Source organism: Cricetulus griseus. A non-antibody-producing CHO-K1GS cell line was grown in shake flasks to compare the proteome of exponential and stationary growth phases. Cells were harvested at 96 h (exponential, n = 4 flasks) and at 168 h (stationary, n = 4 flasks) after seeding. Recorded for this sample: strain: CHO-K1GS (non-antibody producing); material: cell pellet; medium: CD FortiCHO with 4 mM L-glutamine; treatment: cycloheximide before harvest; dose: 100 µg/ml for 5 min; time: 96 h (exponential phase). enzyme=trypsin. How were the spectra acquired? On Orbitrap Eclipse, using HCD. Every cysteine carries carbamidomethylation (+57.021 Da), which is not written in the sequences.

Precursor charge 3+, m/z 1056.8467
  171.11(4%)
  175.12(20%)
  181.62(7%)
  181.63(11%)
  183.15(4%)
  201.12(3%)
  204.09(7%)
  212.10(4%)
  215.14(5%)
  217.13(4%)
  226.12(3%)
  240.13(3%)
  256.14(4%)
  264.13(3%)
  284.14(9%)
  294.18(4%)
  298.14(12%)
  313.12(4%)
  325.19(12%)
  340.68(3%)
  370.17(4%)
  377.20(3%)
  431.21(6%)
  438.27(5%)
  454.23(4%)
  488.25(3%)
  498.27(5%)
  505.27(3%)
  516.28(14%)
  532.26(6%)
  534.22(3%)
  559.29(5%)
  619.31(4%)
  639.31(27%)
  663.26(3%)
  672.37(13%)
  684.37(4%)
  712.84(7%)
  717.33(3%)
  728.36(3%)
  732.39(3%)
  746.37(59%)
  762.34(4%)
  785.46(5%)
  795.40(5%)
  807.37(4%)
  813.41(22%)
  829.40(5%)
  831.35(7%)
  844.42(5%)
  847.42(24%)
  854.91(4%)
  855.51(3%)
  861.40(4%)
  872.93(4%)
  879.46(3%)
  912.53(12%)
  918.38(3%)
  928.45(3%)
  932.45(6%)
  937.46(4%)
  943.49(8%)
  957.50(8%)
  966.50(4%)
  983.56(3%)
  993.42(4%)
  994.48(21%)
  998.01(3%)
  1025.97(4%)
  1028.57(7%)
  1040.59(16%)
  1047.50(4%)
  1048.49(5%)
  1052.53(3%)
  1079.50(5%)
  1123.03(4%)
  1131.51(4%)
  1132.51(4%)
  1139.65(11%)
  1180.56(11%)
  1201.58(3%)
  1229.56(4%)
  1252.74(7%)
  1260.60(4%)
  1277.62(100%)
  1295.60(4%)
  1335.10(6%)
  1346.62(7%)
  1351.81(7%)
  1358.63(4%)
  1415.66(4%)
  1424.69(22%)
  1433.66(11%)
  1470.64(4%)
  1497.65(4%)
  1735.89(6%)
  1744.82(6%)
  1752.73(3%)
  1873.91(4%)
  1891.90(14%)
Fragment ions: 377.20: y3; 746.37: y7; 847.42: y8; 994.48: y9; 1180.56: y10; 1277.62: y11; 639.31: y11^2; 1424.69: y12; 712.84: y12^2; 1735.89: y15; 516.28: b5; 684.37: b7; 813.41: b8; 1346.62: b13; 1433.66: b14; 717.33: b14^2; 1744.82: b17; 872.93: b17^2; 1891.90: b18; 1260.60: b23^2; 728.36: y7-H2O; 829.40: y8-H2O; 1047.50: y19-H2O^2; 240.13: b2-NH3; 498.27: b5-H2O; 795.40: b8-H2O; 1415.66: b14-H2O; 807.37: b16-H2O^2; 1873.91: b18-H2O; 937.46: b18-H2O^2; 1079.50: b20-NH3^2; 215.14: int. TL; 256.14: int. PW-CO; 284.14: int. PW; 298.14: int. PAE; 370.17: int. PGSQ; 431.21: int. FPW; 532.26: int. PWFT; 534.22: int. PFSSD
Sequence: KQTSAPAEPFSSDSPTLFPWFTPGSQTEK (high, 90%)
Mods: none
Elemental formula: C144H210N34O47
Monoisotopic mass: 3167.5088 Da
Precursor error: +3.0 ppm
Intensity explained: 58%
Bonds covered: 13 of 28
Measured neutral mass: 3167.518 Da